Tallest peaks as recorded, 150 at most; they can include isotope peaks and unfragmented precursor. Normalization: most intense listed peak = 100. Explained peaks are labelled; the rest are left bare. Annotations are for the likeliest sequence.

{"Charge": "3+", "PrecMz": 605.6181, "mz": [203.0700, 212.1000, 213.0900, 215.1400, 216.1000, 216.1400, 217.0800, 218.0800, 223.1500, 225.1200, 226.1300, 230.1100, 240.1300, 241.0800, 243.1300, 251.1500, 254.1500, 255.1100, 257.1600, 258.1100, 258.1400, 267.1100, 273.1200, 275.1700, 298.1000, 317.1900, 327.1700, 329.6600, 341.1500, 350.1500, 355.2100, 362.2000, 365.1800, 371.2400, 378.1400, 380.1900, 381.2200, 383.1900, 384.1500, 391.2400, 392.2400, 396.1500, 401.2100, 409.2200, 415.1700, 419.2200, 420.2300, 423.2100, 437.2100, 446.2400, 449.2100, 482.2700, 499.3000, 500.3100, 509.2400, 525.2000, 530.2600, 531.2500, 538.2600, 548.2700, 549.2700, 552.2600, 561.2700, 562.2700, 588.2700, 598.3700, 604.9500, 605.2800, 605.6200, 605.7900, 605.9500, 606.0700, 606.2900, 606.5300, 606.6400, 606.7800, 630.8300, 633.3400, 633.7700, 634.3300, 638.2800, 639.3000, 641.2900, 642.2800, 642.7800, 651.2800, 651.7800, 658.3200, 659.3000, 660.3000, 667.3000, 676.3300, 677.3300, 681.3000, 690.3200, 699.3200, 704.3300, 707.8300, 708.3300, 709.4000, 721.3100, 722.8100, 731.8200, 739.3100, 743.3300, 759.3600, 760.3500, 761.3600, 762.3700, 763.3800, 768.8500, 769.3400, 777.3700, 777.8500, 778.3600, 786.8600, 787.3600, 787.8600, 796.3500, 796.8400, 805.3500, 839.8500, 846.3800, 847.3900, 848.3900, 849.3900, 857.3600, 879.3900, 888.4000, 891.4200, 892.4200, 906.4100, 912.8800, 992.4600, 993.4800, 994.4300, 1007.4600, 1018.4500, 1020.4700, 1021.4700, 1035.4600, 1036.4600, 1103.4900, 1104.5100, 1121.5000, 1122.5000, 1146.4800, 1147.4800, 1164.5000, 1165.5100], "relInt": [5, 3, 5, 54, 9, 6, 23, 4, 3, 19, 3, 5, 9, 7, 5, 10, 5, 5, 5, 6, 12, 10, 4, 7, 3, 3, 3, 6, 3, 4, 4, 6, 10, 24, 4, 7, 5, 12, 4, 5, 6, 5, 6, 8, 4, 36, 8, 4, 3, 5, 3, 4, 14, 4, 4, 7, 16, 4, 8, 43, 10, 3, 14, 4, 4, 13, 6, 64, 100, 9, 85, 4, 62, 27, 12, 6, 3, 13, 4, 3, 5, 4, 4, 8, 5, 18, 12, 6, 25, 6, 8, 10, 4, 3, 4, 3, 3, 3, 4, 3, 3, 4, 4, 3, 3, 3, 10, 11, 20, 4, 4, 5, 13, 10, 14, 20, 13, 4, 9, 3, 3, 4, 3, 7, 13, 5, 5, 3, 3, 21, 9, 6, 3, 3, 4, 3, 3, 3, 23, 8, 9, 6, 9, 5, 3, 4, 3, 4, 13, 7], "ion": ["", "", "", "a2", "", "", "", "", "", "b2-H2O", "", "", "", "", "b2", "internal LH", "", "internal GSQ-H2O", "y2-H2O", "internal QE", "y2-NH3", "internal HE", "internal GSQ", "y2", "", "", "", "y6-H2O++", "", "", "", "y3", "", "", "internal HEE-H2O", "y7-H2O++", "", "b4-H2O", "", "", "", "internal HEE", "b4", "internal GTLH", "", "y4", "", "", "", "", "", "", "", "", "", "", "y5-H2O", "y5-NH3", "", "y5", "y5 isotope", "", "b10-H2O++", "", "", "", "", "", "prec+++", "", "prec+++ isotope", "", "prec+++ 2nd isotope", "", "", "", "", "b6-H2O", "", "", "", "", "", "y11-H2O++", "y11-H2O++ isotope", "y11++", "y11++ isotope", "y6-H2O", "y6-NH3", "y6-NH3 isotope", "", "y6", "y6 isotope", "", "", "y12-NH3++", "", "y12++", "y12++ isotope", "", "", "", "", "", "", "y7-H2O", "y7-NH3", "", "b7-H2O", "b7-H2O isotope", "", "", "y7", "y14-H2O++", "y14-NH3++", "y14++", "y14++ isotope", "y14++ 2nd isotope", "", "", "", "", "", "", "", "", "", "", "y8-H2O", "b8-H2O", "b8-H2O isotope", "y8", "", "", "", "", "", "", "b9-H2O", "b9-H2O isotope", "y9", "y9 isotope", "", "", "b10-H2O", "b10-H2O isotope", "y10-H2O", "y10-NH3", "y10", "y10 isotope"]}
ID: ELGTLHEEETQEGSQK
Certainty: 99%
PTMs: none
Chemical formula: C74H119N21O32
Explained intensity: 62%
Backbone bonds with an ion: 12 of 15
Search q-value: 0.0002
Precursor neutral mass: 1813.832 Da

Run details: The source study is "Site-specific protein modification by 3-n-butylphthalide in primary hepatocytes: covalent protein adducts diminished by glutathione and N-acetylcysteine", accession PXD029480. Sample organism: Rattus norvegicus. The digest was prepared with trypsin. Measurements were performed with Q Exactive HF-X as the instrument.